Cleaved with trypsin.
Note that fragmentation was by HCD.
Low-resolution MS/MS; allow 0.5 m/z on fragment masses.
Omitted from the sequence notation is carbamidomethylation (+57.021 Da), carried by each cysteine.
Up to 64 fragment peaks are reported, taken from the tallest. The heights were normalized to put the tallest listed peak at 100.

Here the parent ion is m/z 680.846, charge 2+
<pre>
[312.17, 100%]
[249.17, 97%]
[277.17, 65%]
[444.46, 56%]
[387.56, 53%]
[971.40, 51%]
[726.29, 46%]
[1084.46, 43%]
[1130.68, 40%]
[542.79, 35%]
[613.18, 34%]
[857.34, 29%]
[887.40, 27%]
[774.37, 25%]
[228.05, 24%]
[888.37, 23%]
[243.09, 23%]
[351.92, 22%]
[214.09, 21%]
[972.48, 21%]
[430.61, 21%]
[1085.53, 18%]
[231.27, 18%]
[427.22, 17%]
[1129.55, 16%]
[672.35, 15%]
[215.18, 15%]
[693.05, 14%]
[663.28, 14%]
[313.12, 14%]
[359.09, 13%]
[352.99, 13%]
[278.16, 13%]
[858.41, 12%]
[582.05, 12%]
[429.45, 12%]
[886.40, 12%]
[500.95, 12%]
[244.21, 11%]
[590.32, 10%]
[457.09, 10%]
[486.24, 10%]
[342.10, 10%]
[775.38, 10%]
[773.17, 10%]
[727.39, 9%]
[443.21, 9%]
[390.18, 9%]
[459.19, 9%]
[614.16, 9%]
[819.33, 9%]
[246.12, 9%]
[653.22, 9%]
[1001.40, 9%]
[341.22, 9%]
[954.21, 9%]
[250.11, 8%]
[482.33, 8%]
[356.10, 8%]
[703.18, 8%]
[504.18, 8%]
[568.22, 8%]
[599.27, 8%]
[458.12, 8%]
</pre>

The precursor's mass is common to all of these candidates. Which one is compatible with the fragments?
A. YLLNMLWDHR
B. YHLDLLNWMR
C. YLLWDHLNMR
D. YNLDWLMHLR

Final answer: A, YLLNMLWDHR.

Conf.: confident
Fragment annotation: 312.17 [y2], 249.17 [a2], 277.17 [b2], 971.40 [y7], 726.29 [y5], 1084.46 [y8], 542.79 [y8^2], 613.18 [y4], 857.34 [y6], 972.48 [y7 13C], 1085.53 [y8 13C], 427.22 [y3], 858.41 [y6 13C], 429.45 [y6^2], 486.24 [b4-18], 727.39 [y5 13C], 390.18 [b3], 614.16 [y4 13C], 504.18 [b4], 599.27 [y9^2]